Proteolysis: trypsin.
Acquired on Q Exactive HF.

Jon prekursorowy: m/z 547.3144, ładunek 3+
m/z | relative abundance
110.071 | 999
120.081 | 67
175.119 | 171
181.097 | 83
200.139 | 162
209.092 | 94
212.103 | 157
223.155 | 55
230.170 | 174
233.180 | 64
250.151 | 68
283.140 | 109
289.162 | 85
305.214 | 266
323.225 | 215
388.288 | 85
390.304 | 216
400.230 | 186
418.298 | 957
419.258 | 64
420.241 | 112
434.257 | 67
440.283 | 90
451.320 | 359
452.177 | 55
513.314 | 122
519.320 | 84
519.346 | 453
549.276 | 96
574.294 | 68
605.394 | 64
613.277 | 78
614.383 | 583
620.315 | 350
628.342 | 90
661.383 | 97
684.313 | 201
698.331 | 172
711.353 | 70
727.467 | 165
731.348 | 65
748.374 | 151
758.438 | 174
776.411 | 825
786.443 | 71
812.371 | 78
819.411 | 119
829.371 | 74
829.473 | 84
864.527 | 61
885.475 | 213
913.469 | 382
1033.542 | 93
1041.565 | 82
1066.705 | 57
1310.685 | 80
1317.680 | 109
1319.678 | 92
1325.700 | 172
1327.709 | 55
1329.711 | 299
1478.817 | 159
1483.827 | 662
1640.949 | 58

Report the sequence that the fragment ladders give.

The precursor at m/z 547.3144, charge 3+, has a neutral mass of 1638.921 Da.

y series, C-terminal residue first, counted from water plus a proton (19.018):
y1 451.320: +432.302 = K(+304.21)
y2 614.383: +163.063 = Y
y3 727.467: +113.084 = L/I
y4 864.527: +137.060 = H
What remains between the final y ion and the whole peptide (MH+)? 775.40 = a stretch that the mass alone does not identify

b ions: N-terminus first, starting mass one proton (1.007):
b1 420.241: +419.234 = D with the terminal +304.21
b3 661.383: +241.142 = possibly L/I + Q
b4 776.411: +115.028 = D
b5 913.469: +137.058 = H
Interval from the last b ion to the full peptide (MH+ less H2O): 708.45 = a stretch that the mass alone does not identify

The steps fix (tmtpro)-D[241.142 Da]DHLYK(tmtpro), where a mass stands for residues that they leave open. L = Leu or Ile.

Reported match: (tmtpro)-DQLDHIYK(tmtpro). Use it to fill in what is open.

Gap 241.142 -> QL (241.143)
Whole peptide: calculated 1638.923 Da, measured 1638.921.

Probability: 99%
Marked peaks:
451.320,y1
614.383,y2
727.467,y3
864.527,y4
420.241,b1
661.383,b3
776.411,b4
913.469,b5
885.475,a5
110.071,imm. H
305.214,tag ion